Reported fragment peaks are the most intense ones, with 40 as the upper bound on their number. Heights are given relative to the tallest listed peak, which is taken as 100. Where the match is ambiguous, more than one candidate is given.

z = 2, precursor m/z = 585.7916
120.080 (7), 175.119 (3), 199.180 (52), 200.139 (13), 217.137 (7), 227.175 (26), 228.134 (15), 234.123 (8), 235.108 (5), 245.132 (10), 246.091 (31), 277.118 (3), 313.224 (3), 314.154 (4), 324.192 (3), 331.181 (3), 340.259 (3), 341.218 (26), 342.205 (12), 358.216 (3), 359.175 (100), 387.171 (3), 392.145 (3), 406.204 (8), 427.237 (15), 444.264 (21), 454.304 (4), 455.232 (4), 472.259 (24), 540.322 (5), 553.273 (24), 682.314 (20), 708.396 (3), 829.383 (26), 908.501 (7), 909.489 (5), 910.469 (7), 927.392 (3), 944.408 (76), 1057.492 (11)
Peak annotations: 175.119 is y1, 406.204 is y4, 553.273 is y5, 682.314 is y6, 829.383 is y7, 944.408 is y8, 1057.492 is y9, 227.175 is b2, 342.205 is b3, 324.192 is b3-18, 199.180 is a2, 235.108 is int(FS), 277.118 is int(FE), 392.145 is int(DFE), 120.080 is F immonium
What it could be:
1) LLDFEFSSGR (near certain)
Modifications: none
Elemental formula: C53H79N13O17
Calculated mass: 1169.5717 Da
Share of listed intensity explained: 46%
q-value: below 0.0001
Protein: GDH/6PGL endoplasmic bifunctional protein (H6PD, O95479)
Precursor neutral mass: 1169.569 Da
Residues whose order the peaks leave open: S7-G9

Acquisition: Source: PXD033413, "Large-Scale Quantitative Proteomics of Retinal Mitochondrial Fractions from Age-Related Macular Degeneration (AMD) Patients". Sample source (organism): Homo sapiens. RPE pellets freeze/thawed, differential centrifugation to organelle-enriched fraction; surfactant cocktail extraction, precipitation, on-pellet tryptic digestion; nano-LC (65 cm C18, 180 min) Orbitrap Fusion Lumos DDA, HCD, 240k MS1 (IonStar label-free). Experimental condition: material: retinal pigment epithelium, organelle-enriched fraction; clinical group: early AMD (Minnesota Grading System stage 2). The proteins had been digested by trypsin. Spectrometer: Orbitrap Fusion Lumos.